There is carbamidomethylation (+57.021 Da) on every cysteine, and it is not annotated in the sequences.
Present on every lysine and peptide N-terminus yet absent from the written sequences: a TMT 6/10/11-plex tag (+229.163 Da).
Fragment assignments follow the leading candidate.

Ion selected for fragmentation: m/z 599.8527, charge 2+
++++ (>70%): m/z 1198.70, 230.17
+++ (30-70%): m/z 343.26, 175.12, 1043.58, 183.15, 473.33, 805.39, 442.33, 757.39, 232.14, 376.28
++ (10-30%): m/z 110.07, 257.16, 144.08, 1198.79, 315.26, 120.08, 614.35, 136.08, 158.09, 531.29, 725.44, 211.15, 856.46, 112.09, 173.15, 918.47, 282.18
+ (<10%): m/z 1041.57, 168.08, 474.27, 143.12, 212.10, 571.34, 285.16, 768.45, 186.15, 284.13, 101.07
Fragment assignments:
  175.12 y1
  232.14 y2
  474.27 y4
  531.29 y5
  757.39 y7
  856.46 y8
  343.26 b1
  442.33 b2
  725.44 b5
  158.09 y1-NH3
  315.26 a1
  1198.70 precursor
  284.13 int PEG
  112.09 imm. R-NH3
  230.17 tag ion
Top candidate: LVPEGIEGR
Confidence in the match: 99%
Alternatives: n/a
Molecular formula: C50[13C]4H92N13[15N]O16
Monoisotopic mass: 1197.6920 Da
Precursor error: -1.0 ppm
Bond coverage: 6 of 8
Protein: Inosine-5'-monophosphate dehydrogenase (guaB, Q0KA41)
Protein's organism: Cupriavidus necator
Order not shown by the fragments: P3-E4, I6-E7

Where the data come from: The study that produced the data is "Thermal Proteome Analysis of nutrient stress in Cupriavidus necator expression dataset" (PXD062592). Sample from Cupriavidus necator H16. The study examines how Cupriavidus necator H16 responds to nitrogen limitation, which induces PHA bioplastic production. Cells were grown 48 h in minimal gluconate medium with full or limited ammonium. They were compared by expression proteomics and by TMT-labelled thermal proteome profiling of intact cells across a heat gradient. Recorded for this sample: strain: H16; material: cells. The protein sample was treated with trypsin for digestion. The mass spectrometer used for acquisition was Q Exactive. The peak lists were processed by MaxQuant, which moves fragments of known charge to their 1+ m/z.